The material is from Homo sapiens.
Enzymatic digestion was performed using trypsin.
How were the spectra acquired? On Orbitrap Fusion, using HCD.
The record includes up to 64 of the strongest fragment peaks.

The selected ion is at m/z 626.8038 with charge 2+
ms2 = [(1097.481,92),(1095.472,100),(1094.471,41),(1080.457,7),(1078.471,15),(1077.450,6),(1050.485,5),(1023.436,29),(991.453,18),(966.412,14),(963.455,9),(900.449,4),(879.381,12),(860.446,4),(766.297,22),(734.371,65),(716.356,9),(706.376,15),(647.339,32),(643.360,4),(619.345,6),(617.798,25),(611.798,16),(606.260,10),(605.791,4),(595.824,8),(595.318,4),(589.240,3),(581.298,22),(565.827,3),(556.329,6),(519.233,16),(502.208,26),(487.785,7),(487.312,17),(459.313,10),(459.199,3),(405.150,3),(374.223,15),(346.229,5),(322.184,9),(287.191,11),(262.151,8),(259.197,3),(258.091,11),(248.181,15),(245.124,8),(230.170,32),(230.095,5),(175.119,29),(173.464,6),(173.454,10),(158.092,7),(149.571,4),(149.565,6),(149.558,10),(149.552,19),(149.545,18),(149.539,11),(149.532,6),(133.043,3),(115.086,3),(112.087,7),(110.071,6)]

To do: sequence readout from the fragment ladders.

The precursor's neutral mass is 1251.593 Da, given m/z 626.8038 and charge 2+.

y fragments, read from the C-terminus, starting with one water and one proton (19.018):
y1 175.119: +156.101 = R
y2 262.151: +87.032 = S
y4 519.233: +257.082 = tentatively C(+57.02) + P, or E + Q, order unknown
y5 606.260: +87.027 = S
y6 766.297: +160.037 = C(+57.02)
y7 879.381: +113.084 = L/I
y8 966.412: +87.031 = S
What is left from the last y ion to MH+: 286.19 = G with the terminal +229.16

b ladder from the N-terminus, baseline proton = 1.007:
b1 287.191: +286.184 = G with the terminal +229.16
b2 374.223: +87.032 = S
b3 487.312: +113.089 = L/I
b4 647.339: +160.027 = C(+57.02)
b5 734.371: +87.032 = S
b7 991.453: +257.082 = tentatively C(+57.02) + P, or E + Q, order unknown
(MH+ - H2O) less the final b ion: 243.14 = tentatively R + S, order unknown

Together the steps give (tmt)-GSLC(cam)S<gap 257.082>SR, with each open stretch written as its mass. L is written for L/I.

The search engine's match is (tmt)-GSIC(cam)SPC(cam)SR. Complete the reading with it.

- PC(cam): calculated 257.083, observed 257.082
Whole peptide: calculated 1251.590 Da, measured 1251.593.

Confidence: 0.99
Peaks accounted for: {"112.087": "R-NH3 immonium", "133.043": "C(cam) immonium", "158.092": "y(1)-NH3", "175.119": "y(1)", "230.170": "tag ion", "245.124": "y(2)-NH3", "259.197": "a(1)", "262.151": "y(2)", "287.191": "b(1)", "346.229": "a(2)", "374.223": "b(2)", "459.313": "a(3)", "487.312": "b(3)", "502.208": "y(4)-NH3", "519.233": "y(4)", "589.240": "y(5)-NH3", "606.260": "y(5)", "617.798": "precursor-H2O^2", "619.345": "a(4)", "647.339": "b(4)", "706.376": "a(5)", "716.356": "b(5)-H2O", "734.371": "b(5)", "766.297": "y(6)", "879.381": "y(7)", "963.455": "a(7)", "966.412": "y(8)", "991.453": "b(7)"}